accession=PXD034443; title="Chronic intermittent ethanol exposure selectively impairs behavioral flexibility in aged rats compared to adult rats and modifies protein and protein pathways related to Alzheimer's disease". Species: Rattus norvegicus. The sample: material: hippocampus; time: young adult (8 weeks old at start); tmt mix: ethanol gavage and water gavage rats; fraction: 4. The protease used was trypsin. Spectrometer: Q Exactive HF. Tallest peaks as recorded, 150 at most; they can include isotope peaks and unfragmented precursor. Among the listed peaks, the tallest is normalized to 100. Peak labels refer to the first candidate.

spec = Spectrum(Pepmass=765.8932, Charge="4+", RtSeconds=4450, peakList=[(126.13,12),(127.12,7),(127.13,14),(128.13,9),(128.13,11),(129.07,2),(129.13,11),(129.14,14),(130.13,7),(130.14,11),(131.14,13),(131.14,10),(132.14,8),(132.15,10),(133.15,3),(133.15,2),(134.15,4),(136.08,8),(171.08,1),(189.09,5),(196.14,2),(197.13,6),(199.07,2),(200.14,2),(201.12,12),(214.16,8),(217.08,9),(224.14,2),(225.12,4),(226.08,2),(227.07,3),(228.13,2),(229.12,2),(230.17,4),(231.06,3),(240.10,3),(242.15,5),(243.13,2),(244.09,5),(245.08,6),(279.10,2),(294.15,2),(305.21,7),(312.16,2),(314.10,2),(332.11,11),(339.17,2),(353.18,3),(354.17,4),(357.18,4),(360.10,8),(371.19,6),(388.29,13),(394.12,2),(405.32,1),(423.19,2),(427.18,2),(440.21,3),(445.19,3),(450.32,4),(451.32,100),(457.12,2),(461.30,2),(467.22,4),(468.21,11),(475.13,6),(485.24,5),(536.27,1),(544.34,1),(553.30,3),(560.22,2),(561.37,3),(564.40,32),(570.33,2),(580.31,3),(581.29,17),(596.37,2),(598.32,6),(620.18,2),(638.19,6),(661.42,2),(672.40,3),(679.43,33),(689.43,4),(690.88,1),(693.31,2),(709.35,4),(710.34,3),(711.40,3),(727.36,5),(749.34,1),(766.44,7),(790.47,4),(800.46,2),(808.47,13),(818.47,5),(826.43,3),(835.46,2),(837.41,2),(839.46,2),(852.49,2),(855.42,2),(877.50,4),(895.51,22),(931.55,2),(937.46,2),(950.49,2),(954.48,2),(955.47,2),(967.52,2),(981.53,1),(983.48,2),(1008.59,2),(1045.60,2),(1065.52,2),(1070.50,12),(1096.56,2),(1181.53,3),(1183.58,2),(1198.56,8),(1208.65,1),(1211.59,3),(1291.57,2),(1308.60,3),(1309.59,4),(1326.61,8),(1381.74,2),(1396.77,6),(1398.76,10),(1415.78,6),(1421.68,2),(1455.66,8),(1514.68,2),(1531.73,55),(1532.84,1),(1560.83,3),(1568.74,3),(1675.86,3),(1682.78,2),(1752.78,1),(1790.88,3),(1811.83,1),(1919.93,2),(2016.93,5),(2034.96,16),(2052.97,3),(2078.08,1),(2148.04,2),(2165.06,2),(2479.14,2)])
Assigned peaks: 451.32 y1 +K(+304.21) | 564.40 y2 +I | 679.43 y3 +D | 808.47 y4 +E | 895.51 y5 +S | 1008.59 y6 +I | 2078.08 y12 | 242.15 b2 +QL | 371.19 b3 +E | 485.24 b4 +N | 598.32 b5 +L | 727.36 b6 +E | 855.42 b7 +Q | 983.48 b8 +Q | 1415.78 b9 +K(+304.21) | 2052.97 b14 | 661.42 y3-H2O | 790.47 y4-H2O | 877.50 y5-H2O | 224.14 b2-H2O | 225.12 b2-NH3 | 353.18 b3-H2O | 354.17 b3-NH3 | 467.22 b4-H2O | 468.21 b4-NH3 | 580.31 b5-H2O | 581.29 b5-NH3 | 709.35 b6-H2O | 710.34 b6-NH3 | 837.41 b7-H2O | 1398.76 b9-NH3 | 1560.83 b10-H2O | 1675.86 b11-H2O | 1790.88 b12-H2O | 1919.93 b13-H2O | 2034.96 b14-H2O | 2148.04 b15-H2O | 2479.14 b18-H2O | 214.16 a2 | 570.33 a5 | 189.09 internal SE-CO | 199.07 internal SE-H2O | 200.14 internal NL-CO | 201.12 internal IS | 217.08 internal SE | 226.08 internal EN-H2O | 227.07 internal DE-H2O | 228.13 internal NL | 229.12 internal DI | 231.06 internal DD | 243.13 internal LE | 244.09 internal EN | 245.08 internal DE | 279.10 internal YD | 314.10 internal SED-H2O | 332.11 internal SED | 339.17 internal LEN-H2O | 357.18 internal LEN | 360.10 internal DDE | 394.12 internal YDD | 445.19 internal EDIS | 475.13 internal DDED | 561.37 internal QK(+304.21) | 596.37 internal K(+304.21)Y | 689.43 internal QQK(+304.21) | 711.40 internal K(+304.21)YD | 818.47 internal EQQK(+304.21) | 826.43 internal K(+304.21)YDD | 839.46 internal QK(+304.21)YD | 852.49 internal QQK(+304.21)Y | 136.08 immonium Y | 305.21 whole tag | 126.13 tag reporter | 127.12 tag reporter | 127.13 tag reporter | 128.13 tag reporter | 128.13 tag reporter | 129.13 tag reporter | 129.14 tag reporter | 130.13 tag reporter | 130.14 tag reporter | 131.14 tag reporter | 131.14 tag reporter | 132.14 tag reporter | 132.15 tag reporter | 133.15 tag reporter | 133.15 tag reporter | 134.15 tag reporter
Putative IDs:
1) QLENLEQQK(+304.21)YDDEDISEDIK(+304.21) (almost certain, 99%)
PTMs: a TMTpro tag on K9 and a TMTpro tag on K20
Molecular formula: C119[13C]14H212N28[15N]4O49
Calculated mass: 3059.5432 Da
Share of listed intensity explained: 73%
Measured neutral mass: 3059.544 Da